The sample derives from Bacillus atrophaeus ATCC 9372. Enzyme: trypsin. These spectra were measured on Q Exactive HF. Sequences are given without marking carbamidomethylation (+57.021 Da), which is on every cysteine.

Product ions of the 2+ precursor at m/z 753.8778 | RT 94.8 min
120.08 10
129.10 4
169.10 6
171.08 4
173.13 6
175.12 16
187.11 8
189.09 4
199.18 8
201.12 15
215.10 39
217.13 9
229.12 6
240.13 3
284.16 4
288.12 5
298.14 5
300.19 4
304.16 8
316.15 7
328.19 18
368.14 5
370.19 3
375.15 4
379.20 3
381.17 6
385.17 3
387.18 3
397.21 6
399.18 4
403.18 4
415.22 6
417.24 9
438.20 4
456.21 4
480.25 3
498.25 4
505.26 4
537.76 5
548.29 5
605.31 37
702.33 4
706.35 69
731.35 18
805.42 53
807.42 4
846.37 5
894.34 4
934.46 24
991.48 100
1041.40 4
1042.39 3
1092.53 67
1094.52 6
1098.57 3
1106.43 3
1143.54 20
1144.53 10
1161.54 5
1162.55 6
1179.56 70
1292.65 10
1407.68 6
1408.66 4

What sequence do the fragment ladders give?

Precursor m/z = 753.8778, charge = 2+, neutral mass = 1505.741 Da.

y ladder, starting at 19.018 for water plus a proton, read from the C-terminus:
y1 175.12: +156.10 = R
y2 304.16: +129.04 = E
y3 417.24: +113.08 = L/I
y4 548.29: +131.05 = M
y5 605.31: +57.02 = G
y6 706.35: +101.04 = T
y7 805.42: +99.07 = V
y8 934.46: +129.04 = E
y9 991.48: +57.02 = G
y10 1092.53: +101.05 = T
y11 1179.56: +87.03 = S
y12 1292.65: +113.09 = L/I
y13 1407.68: +115.03 = D
From the final y ion to the whole peptide (MH+): 99.07 = V

Stepping through the b ions from the N-terminus, beginning from a proton (1.007):
b2 215.10: +214.09 = a gap that could be D + V
b3 328.19: +113.09 = L/I
b4 415.22: +87.03 = S
b? 702.33: +287.11 = a gap that could be T + W

For the matched peptide, VDLSTGEVTGMIER, the calculated mass is 1505.740 Da. The mass differences alone cannot distinguish L from I.

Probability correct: 99%
Peak assignments:
171.08 ST-H2O internal
173.13 LS-CO internal
175.12 y1
187.11 a2
189.09 ST internal
201.12 LS internal
215.10 b2
229.12 DL internal
288.12 TGE internal
298.14 DLS-H2O internal
300.19 a3
304.16 y2
316.15 DLS internal
328.19 b3
375.15 STGE internal
397.21 b4-H2O
415.22 b4
417.24 y3
498.25 b5-H2O
537.76 y10-H2O²⁺
548.29 y4
605.31 y5
702.33 b7
706.35 y6
805.42 y7
934.46 y8
991.48 y9
1092.53 y10
1179.56 y11
1292.65 y12
1407.68 y13